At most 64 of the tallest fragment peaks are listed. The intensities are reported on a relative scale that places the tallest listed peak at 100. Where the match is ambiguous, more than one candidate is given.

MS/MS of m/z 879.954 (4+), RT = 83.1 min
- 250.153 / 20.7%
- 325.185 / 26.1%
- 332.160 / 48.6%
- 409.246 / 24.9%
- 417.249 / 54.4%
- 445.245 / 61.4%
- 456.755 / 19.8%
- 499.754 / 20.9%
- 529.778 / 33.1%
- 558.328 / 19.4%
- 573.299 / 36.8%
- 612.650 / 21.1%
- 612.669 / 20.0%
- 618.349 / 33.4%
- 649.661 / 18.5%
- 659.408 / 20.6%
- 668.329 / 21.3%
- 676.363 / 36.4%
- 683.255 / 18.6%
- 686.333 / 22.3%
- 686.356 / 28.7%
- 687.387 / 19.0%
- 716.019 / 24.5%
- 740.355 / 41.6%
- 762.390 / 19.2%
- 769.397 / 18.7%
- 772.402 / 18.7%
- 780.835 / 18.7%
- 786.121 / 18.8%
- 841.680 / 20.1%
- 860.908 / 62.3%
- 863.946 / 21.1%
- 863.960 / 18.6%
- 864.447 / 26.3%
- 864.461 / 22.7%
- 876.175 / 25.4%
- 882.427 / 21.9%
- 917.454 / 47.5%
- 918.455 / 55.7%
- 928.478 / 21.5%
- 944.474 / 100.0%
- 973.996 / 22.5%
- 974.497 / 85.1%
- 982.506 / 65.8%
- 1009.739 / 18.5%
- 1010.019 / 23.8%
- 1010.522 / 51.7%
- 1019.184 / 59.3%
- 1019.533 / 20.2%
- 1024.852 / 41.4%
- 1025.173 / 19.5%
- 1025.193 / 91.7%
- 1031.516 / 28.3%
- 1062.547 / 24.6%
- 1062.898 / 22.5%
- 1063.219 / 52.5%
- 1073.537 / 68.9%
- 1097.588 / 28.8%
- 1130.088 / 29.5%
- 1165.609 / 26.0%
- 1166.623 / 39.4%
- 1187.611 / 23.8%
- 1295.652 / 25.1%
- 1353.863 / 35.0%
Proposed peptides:
* M[Oxidation]ALIQLGSVEEAIQALIELHNHDLGENHHLR (0.90)
Modified residues: oxidation on M1; Molecular formula: C152H246N46O48S; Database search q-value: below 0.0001; Precursor neutral mass: 3515.787 Da
Annotated peaks: [(676.36, "y5"), (860.91, "y14^2+"), (917.45, "y15^2+"), (974.00, "y16^2+"), (649.66, "y16^3+"), (1073.54, "y18^2+"), (716.02, "y18^3+"), (1130.09, "y19^2+"), (1165.61, "y20^2+"), (944.47, "y25^3+"), (1024.85, "y27^3+"), (1062.55, "y28^3+"), (332.16, "b3"), (445.25, "b4"), (573.30, "b5"), (1187.61, "b11"), (1031.52, "b28^3+"), (417.25, "a4"), (863.95, "precursor-CH4SO^4+"), (1025.19, "y27^3+ M+1")]

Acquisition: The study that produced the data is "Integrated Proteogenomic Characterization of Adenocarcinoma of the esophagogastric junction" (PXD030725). The origin of the sample is Homo sapiens. Sample conditions: material: esophagogastric junction tissue. Proteolysis was carried out with trypsin. Acquisition was done on autoflex.